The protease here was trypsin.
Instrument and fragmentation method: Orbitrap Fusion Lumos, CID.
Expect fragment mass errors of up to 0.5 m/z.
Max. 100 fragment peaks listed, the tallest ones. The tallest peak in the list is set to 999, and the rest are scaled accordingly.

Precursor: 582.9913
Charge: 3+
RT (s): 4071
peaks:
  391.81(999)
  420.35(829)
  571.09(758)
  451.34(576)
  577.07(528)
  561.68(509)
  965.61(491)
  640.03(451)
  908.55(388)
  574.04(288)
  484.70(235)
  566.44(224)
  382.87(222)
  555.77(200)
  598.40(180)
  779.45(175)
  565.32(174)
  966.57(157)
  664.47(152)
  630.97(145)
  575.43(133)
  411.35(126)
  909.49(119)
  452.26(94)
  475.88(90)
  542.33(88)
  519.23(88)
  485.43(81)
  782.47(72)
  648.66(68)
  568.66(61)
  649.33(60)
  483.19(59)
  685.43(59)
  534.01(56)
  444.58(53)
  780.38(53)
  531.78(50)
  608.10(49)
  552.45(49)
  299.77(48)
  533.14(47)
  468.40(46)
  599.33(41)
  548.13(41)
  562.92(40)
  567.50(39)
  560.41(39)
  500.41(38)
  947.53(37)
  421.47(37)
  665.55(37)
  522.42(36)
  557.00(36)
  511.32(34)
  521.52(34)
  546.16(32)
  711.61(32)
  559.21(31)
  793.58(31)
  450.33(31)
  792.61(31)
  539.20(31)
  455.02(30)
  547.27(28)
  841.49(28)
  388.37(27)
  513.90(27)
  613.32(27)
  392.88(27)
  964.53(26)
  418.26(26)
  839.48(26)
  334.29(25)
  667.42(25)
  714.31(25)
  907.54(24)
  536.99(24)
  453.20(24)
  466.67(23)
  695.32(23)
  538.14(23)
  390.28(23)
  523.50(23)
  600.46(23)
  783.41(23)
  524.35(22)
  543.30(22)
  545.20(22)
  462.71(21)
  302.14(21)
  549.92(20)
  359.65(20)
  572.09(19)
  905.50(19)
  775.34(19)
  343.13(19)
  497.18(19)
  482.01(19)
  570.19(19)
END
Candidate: [TMTpro]-IFVDEGPSM[Oxidation]K[TMTpro]
Estimated confidence: 99%
Also possible: n/a
Precursor error: +0.1 ppm
Explained intensity: 60%
Bond coverage: 9 of 9
Fragment annotation: 391.81 y4++; 411.35 y5-H2O++; 418.26 b1; 420.35 y5++; 451.34 y1; 452.26 y1 13C; 475.88 y6-H2O++; 484.70 y6++; 542.33 y7++; 565.32 b2; 566.44 b8-H2O++; 575.43 b8++; 577.07 precursor-H2O+++; 598.40 y2; 599.33 y2 13C; 640.03 b9-H2O++; 664.47 b3; 667.42 y3-H2O; 685.43 y3; 779.45 b4; 780.38 b4 13C; 782.47 y4; 783.41 y4 13C; 839.48 y5; 908.55 b5; 909.49 b5 13C; 965.61 b6; 966.57 b6 13C